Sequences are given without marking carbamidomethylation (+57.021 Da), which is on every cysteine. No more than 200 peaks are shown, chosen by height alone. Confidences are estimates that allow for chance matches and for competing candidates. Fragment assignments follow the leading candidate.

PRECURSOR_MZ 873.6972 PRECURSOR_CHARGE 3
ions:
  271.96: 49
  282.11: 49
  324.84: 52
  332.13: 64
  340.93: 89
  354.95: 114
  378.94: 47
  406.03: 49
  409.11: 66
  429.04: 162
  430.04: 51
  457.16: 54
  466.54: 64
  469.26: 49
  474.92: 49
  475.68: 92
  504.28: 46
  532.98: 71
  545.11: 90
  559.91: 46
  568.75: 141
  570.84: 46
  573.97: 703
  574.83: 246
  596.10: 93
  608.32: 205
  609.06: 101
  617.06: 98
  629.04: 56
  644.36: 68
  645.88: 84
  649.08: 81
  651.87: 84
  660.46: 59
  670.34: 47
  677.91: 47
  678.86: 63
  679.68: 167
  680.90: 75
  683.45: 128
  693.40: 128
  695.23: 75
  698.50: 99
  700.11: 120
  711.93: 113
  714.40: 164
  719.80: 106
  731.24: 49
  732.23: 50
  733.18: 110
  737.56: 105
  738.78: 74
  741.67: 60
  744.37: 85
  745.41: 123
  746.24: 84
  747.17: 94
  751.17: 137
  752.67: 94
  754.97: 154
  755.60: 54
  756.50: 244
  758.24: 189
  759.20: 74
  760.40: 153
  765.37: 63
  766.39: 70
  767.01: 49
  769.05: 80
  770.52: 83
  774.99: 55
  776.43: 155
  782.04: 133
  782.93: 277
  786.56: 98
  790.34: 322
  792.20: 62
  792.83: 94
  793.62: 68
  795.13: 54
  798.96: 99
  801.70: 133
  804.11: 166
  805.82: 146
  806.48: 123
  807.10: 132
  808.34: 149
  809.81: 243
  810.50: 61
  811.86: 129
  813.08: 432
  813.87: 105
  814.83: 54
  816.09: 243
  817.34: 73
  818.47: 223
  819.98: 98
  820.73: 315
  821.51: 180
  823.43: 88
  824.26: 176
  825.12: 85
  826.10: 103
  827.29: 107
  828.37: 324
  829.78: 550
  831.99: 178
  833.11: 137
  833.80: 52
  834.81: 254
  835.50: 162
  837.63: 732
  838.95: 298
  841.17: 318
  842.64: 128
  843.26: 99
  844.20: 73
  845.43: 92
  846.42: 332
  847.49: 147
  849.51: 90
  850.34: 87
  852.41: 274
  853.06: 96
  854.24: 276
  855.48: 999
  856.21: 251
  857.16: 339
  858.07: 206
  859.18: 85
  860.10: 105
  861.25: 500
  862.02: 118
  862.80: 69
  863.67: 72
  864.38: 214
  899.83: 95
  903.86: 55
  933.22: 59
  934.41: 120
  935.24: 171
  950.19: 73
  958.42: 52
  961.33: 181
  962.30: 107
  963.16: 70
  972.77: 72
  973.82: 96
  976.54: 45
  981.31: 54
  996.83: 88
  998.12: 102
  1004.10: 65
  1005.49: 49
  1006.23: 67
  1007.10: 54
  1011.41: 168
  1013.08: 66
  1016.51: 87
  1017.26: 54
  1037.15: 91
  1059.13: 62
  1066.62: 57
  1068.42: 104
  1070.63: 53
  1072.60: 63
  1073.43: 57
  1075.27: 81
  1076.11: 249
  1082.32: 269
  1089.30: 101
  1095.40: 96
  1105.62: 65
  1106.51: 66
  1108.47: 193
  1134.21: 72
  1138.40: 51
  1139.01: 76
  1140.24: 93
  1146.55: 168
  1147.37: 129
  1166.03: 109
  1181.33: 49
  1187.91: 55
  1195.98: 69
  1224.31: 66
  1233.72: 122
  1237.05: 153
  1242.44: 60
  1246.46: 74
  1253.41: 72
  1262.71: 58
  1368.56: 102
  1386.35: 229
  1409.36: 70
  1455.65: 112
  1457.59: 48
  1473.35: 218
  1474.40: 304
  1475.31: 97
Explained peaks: 332.13 is y3, 469.26 is b4, 573.97 is y11++, 733.18 is y7, 737.56 is b12++, 756.50 is y14++, 790.34 is y8, 829.78 is y15++, 835.50 is b14++, 961.33 is b8, 962.30 is b8 M+1, 1076.11 is y19++, 1108.47 is b9, 1146.55 is y11, 1147.37 is y11 M+1
Ranking:
1. EEPICACTFDYSPVCGTDGQGQK (0.90)
Mods: only the fixed ones | Chemical formula: C108H163N29O41S3 | Theoretical neutral mass: 2618.0723 Da | Precursor mass error: -1.0 ppm | Intensity explained: 13% | Bond coverage: 8 of 22 | Protein match: Kazal-like domain-containing protein (PIBRA_LOCUS6607, A0A9P0TH97) | Stretches of unproven order: E1-I4, C5-T8, D10-S12, P13-V14, T17-Q20, G21-K23

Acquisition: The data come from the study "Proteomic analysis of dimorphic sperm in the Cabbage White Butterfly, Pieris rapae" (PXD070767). organism=Pieris rapae rapae. Recorded for this sample: health: wild-caught adult male. The digesting enzyme was trypsin. Fragment spectra were generated by CID and measured on Orbitrap Fusion Lumos. Fragments were measured at unit resolution, so match them within 0.5 m/z.